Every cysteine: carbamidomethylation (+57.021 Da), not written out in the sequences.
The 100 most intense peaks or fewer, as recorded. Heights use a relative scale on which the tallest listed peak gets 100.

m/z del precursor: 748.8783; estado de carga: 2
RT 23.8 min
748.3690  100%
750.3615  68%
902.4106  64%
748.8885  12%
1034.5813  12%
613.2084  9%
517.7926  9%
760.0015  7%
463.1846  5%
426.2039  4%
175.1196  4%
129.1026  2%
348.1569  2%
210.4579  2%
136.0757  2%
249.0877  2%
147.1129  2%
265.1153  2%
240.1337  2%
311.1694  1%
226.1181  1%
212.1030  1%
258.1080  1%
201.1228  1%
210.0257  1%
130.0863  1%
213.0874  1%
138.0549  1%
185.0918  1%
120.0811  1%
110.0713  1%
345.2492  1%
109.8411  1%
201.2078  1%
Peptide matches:
1) (fo)-GYVDPNAHLVNAAK 40%
2) another sequence or form 60%
Neutral mass: 1495.742 Da
Annotated peaks:
| m/z | ion |
|---|---|
| 110.0713 | imm(H) |
| 129.1026 | y1-H2O |
| 130.0863 | y1-NH3 |
| 136.0757 | imm(Y) |
| 147.1129 | y1 |
| 201.1228 | y2-NH3 |
| 249.0877 | b2 |
| 348.1569 | b3 |
| 463.1846 | b4 |
| 517.7926 | y10^2 |
| 1034.5813 | y10 |

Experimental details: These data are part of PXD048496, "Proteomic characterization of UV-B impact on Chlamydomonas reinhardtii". The sample was obtained from Chlamydomonas reinhardtii. Experimental condition: material: cells, membrane-enriched pellet; treatment: UV-B; time: 16 h; medium: High Salt Medium. Cleavage enzyme: trypsin. The data come from Q Exactive HF.